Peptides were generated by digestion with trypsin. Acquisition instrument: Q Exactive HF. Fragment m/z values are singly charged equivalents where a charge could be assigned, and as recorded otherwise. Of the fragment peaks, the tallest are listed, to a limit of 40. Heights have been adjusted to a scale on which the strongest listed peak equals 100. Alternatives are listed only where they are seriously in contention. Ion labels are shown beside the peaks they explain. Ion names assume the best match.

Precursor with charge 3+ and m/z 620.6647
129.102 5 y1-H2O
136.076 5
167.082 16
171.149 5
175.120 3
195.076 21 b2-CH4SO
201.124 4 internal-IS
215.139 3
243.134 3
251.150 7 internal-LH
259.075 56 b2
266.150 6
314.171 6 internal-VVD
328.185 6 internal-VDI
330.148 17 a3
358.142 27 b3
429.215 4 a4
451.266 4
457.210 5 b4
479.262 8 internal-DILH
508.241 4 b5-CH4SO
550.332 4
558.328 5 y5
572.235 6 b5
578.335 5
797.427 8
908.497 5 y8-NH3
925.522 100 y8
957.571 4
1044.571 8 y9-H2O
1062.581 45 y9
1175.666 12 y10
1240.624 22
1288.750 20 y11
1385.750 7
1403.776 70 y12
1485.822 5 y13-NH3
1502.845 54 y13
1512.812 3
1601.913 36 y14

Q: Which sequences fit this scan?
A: (-17.03)-QM(+15.99)VVDILHPNRPNISK - confident, 99%

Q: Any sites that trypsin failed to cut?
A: Zero missed sites.